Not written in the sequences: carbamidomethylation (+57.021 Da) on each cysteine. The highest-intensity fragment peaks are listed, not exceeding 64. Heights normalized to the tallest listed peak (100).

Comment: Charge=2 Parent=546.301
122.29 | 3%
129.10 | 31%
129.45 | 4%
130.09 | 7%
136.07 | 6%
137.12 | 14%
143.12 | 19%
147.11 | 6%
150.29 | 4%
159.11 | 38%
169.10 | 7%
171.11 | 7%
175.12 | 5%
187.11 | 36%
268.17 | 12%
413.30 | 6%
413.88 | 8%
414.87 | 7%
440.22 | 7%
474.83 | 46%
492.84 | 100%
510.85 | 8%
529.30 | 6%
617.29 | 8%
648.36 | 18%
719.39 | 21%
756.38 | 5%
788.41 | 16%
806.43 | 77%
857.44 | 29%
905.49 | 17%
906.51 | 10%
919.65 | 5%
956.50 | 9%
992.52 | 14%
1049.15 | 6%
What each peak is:
* 648.36 = y6
* 719.39 = y7 +A
* 806.43 = y8 +S
* 905.49 = y9 +V
* 992.52 = y10 +S
* 187.11 = b2 +VS
* 137.12 = y1-H2O
* 529.30 = y5-H2O
* 788.41 = y8-H2O
* 169.10 = b2-H2O
* 268.17 = b3-H2O
* 159.11 = a2
* 906.51 = y9+i
Possible peptides:
1. VSVSATPGHTK[Label:13C(6)15N(2)], 99%
Modifications: a heavy SILAC label on K11; Formula: C40[13C]6H78N12[15N]2O16; Intensity explained: 46%; Protein match: Large subunit GTPase 1 homolog (LSG1, Q9H089); Position in protein: 412-422; Protein's organism: Homo sapiens

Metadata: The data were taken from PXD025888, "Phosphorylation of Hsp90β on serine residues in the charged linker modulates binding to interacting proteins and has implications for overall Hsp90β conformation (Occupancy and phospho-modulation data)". Source organism: Homo sapiens. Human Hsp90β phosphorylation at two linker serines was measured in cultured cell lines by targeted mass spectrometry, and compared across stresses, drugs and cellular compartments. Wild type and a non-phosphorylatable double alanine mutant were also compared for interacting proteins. Mass spectrometer: Orbitrap Fusion.